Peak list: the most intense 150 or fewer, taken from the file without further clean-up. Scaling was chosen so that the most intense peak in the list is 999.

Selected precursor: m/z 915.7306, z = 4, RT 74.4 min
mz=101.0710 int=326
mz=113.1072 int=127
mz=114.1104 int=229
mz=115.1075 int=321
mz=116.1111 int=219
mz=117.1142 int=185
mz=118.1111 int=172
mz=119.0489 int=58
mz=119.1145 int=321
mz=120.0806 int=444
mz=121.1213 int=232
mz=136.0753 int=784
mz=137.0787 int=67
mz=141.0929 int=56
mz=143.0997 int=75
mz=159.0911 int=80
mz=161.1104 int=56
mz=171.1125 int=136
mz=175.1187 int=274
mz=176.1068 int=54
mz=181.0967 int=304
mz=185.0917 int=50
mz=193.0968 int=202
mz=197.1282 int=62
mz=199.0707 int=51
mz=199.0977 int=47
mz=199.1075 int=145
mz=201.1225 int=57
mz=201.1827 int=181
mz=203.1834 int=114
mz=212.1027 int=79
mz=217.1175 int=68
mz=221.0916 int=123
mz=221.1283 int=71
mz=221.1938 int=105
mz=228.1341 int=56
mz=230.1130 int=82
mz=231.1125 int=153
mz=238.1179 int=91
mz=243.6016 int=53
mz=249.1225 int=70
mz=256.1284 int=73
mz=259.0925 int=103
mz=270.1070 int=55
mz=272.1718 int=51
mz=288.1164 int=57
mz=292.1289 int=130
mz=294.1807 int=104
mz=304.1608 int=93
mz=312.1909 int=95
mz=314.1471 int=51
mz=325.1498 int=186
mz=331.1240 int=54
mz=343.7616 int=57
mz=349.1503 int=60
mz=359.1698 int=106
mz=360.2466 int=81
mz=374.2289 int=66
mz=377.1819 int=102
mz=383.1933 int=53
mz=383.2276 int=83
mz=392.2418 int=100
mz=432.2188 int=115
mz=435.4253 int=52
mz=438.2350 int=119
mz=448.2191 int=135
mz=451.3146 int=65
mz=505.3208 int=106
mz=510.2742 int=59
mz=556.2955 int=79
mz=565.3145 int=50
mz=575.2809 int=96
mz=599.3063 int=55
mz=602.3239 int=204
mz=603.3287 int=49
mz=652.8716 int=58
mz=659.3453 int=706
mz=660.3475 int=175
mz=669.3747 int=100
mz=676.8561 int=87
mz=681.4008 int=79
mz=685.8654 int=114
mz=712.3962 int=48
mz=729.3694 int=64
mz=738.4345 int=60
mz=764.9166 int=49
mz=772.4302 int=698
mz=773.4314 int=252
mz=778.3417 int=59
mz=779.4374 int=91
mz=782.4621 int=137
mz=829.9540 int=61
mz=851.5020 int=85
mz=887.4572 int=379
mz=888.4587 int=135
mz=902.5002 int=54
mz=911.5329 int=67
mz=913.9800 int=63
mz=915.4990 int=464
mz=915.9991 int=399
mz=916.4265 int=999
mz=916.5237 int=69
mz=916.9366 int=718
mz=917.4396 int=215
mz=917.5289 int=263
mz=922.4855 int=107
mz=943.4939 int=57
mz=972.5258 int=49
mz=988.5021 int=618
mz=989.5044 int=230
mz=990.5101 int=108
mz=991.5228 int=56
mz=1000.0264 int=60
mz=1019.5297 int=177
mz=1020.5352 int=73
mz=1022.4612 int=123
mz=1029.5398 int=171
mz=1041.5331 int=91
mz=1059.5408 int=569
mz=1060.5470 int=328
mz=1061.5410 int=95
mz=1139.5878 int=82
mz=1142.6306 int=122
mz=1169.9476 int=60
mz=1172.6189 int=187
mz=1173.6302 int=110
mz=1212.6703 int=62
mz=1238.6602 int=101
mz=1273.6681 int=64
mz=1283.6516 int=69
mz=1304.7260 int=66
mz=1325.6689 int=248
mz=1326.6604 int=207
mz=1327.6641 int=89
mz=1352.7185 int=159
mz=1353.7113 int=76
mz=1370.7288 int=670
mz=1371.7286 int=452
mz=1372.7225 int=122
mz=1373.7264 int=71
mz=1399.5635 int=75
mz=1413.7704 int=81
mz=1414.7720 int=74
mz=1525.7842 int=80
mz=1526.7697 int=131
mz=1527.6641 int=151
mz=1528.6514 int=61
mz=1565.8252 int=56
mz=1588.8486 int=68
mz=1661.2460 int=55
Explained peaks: 175.1187 is y1, 304.1608 is y2, 432.2188 is y3, 602.3239 is y5, 659.3453 is y6, 772.4302 is y7, 887.4572 is y8, 988.5021 is y9, 1059.5408 is y10, 1172.6189 is y11, 1273.6681 is y12, 1370.7288 is y13, 685.8654 is y13++, 249.1225 is b2, 377.1819 is b3, 448.2191 is b4, 778.3417 is b7, 1000.0264 is b20++, 1041.5331 is y10-H2O, 1352.7185 is y13-H2O, 676.8561 is y13-H2O++, 231.1125 is b2-H2O, 359.1698 is b3-H2O, 729.3694 is b14-NH3++, 221.1283 is a2, 171.1125 is int. LG, 181.0967 is int. PT-H2O, 185.0917 is int. PS, 193.0968 is int. GY-CO, 199.1075 is int. PT, 212.1027 is int. TQ-H2O, 221.0916 is int. GY, 228.1341 is int. AVG, 230.1130 is int. TQ, 238.1179 is int. PSA-H2O, 256.1284 is int. PSA, 270.1070 is int. ATD-H2O, 288.1164 is int. ATD, 292.1289 is int. YQ, 294.1807 is int. PTL-H2O, 312.1909 is int. PTL, 314.1471 is int. QAN, 331.1240 is int. NSE, 349.1503 is int. GYQ, 383.2276 is int. PTLA, 575.2809 is int. PSAVGY, 599.3063 is int. PTLATD, 101.0710 is Imm-Q, 136.0753 is Imm-Y, 113.1072 is reporter ion, 114.1104 is reporter ion, 115.1075 is reporter ion, 116.1111 is reporter ion, 117.1142 is reporter ion, 118.1111 is reporter ion, 119.1145 is reporter ion, 121.1213 is reporter ion, 137.0787 is Imm-Y 13C, 603.3287 is y5 13C, 660.3475 is y6 13C, 773.4314 is y7 13C, 888.4587 is y8 13C, 989.5044 is y9 13C, 990.5101 is y9 13C2, 1060.5470 is y10 13C, 1061.5410 is y10 13C2, 1173.6302 is y11 13C, 1353.7113 is y13-H2O 13C, 1371.7286 is y13 13C, 1372.7225 is y13 13C2, 1373.7264 is y13 13C3
Proposed peptide: FTQANSEVSALLGRIPSAVGYQPTLATDLGGLQER (confident)
Modified residues: none
Molecular formula: C160H259N45O53
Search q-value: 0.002

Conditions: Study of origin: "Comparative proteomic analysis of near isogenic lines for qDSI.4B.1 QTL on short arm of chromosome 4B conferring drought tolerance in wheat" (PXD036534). The sample comes from Triticum aestivum. Protease for the digest: trypsin. Acquisition was done on Q Exactive HF.